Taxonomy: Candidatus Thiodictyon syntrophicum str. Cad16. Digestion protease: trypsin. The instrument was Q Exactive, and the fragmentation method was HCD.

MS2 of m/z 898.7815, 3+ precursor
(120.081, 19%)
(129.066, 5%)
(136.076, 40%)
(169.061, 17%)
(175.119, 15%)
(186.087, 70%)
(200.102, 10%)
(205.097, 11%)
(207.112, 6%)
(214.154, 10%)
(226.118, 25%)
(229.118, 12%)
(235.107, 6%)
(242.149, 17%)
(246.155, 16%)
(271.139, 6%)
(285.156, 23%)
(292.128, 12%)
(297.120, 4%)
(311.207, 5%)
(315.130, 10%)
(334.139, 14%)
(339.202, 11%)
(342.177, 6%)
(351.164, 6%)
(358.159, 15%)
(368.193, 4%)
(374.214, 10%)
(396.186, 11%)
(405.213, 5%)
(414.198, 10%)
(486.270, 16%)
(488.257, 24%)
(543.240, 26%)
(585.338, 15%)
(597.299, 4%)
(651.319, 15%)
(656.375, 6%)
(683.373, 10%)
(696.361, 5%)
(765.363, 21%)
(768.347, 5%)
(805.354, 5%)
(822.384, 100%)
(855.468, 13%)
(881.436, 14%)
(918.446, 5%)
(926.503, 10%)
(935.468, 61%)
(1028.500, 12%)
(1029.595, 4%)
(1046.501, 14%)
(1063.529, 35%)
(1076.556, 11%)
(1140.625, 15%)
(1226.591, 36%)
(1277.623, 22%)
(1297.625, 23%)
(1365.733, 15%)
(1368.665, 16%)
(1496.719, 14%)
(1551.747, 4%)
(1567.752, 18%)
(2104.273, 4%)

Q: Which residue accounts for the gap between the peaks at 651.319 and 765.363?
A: Peak-to-peak difference 114.044; matches asparagine (N), residue mass 114.043.

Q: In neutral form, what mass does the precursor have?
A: 2693.323 Da [(m/z − 1.00728) × 3].

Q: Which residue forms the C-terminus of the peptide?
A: R (arginine).

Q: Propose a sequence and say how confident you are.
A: GQVEEPGALFVAGAAAYQLGNYNQAR
Estimated probability: 0.99

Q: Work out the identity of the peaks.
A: [(822.384, "y7"), (186.087, "b2"), (935.468, "y8"), (136.076, "Y immonium"), (1226.591, "y10"), (1063.529, "y9"), (543.240, "b5"), (226.118, "int PGA"), (488.257, "y4"), (285.156, "b3"), (1297.625, "y11"), (765.363, "y6"), (120.081, "F immonium"), (1567.752, "y15"), (242.149, "int QL"), (169.061, "b2-NH3"), (1368.665, "y12"), (486.270, "int PGALF"), (246.155, "y2"), (175.119, "y1"), (358.159, "int VEE"), (651.319, "y5"), (585.338, "int PGALFV"), (1046.501, "y9-NH3"), (1496.719, "y14"), (881.436, "b9"), (292.128, "int YQ"), (229.118, "int VE"), (1028.500, "b10"), (1076.556, "y21^2+"), (339.202, "int PGAL"), (396.186, "b4-H2O"), (200.102, "int QA"), (214.154, "int QL-CO"), (374.214, "y3"), (414.198, "b4"), (235.107, "int AY"), (271.139, "int AGAA"), (207.112, "int AY-CO"), (805.354, "y7-NH3"), (768.347, "b8"), (405.213, "int YQL"), (918.446, "y8-NH3"), (129.066, "int GA")]